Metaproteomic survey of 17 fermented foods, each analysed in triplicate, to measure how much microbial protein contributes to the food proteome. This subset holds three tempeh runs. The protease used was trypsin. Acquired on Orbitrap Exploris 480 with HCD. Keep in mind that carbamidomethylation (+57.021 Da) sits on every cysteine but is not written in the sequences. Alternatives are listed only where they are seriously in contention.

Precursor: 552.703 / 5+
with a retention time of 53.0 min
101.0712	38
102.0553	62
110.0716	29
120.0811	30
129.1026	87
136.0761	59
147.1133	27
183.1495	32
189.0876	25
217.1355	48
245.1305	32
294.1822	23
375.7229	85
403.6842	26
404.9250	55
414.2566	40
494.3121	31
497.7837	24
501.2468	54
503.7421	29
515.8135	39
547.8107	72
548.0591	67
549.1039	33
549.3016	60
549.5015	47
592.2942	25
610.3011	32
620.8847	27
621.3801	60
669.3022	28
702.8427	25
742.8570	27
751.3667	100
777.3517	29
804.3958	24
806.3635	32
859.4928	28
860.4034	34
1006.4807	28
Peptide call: QLLRPGTGPKPIPGQNVTVHCTGFGK (0.90)
PTMs: only the fixed ones | Elemental formula: C122H199N37O34S | Explained intensity: 54% | Bond coverage: 7 of 25 | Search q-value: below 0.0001 | Stretches of unproven order: Q1-I12, G14-Q15, N16-V17, T18-V19, C21-G25
Fragment annotation:
101.0712	38 (a1)
102.0553	62 (n/a)
110.0716	29 (imm. H)
120.0811	30 (imm. F)
129.1026	87 (y1-H2O)
136.0761	59 (n/a)
147.1133	27 (y1)
183.1495	32 (n/a)
189.0876	25 (n/a)
217.1355	48 (n/a)
245.1305	32 (n/a)
294.1822	23 (n/a)
375.7229	85 (n/a)
403.6842	26 (y7++)
404.9250	55 (n/a)
414.2566	40 (n/a)
494.3121	31 (b4-NH3)
497.7837	24 (n/a)
501.2468	54 (y14+++)
503.7421	29 (y9++)
515.8135	39 (b10-H2O++)
547.8107	72 (n/a)
548.0591	67 (n/a)
549.1039	33 (precursor-H2O^5)
549.3016	60 (precursor-NH3^5)
549.5015	47 (precursor-NH3^5 isotope)
592.2942	25 (n/a)
610.3011	32 (y11++)
620.8847	27 (b12-H2O++)
621.3801	60 (b12-NH3++)
669.3022	28 (y6)
702.8427	25 (y13++)
742.8570	27 (y14-NH3++)
751.3667	100 (y14++)
777.3517	29 (n/a)
804.3958	24 (n/a)
806.3635	32 (y7)
859.4928	28 (n/a)
860.4034	34 (n/a)
1006.4807	28 (y9)